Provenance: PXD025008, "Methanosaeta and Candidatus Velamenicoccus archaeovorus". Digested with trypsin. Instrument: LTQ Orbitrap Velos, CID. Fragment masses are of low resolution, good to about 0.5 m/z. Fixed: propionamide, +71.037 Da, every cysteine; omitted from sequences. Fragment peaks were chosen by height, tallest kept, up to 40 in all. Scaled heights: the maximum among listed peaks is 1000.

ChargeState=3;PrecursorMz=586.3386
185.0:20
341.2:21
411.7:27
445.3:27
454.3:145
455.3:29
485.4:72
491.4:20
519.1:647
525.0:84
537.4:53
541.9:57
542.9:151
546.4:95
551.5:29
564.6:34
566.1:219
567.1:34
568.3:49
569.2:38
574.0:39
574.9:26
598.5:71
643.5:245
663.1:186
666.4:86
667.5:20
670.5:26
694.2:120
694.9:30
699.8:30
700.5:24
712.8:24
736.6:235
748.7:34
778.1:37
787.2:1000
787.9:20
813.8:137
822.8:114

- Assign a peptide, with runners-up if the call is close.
  LATFELLFRPDIPPK - 99%

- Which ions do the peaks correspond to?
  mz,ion
787.2,y13++
519.1,y13-H2O+++
643.5,b11-H2O++
736.6,y12++
663.1,y11++
542.9,y14-H2O+++
454.3,y4
822.8,y14++
546.4,b9++
666.4,y6
525.0,y13+++
598.5,y10++
541.9,y9++
455.3,y4 M+1
411.7,y7++
341.2,y3
667.5,y6 M+1
185.0,b2

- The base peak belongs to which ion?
  Peak m/z 787.2 -> y13++: the last 13 residues (TFELLFRPDIPPK), charge 2+.